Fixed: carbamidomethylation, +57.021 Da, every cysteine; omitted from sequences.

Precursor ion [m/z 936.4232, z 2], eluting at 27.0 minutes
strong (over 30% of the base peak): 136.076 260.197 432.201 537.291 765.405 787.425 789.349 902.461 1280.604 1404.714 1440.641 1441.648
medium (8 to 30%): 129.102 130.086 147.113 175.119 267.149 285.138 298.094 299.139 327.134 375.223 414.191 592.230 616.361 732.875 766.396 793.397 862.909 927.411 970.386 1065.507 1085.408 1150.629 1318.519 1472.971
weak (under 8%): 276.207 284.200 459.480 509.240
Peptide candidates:
1. FFHCSQYN[+0.9840]GNLQDLK - 99%
Modifications: deamidation on N8 | Cleavages seen: 10 of 14 | Source protein: Cold shock domain-containing protein E1 (CSDE1, O75534) | Observed mass: 1870.832 Da | Order taken from the database: S5-Q6, G9-N10, L11-Q12
Peaks accounted for:
129.102  y1-H2O
130.086  y1-NH3
136.076  immonium Y
147.113  y1
260.197  y2
267.149  a2
298.094  int HC
375.223  y3
414.191  b3-H2O
432.201  b3
592.230  b4
616.361  y5
787.425  y7
789.349  y13^2
902.461  y8
927.411  parent-H2O^2
970.386  b7
1065.507  y9
1085.408  b8
1280.604  y11
1440.641  y12
1441.648  y12 13C

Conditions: Sample from Homo sapiens. Experimental condition: run type: fraction series; strain: MHCC97H; material: cells; health: hepatocellular carcinoma; method: Q Exactive, data-dependent LC-MS/MS; fraction: fraction 8. The peptide ions were fragmented by HCD.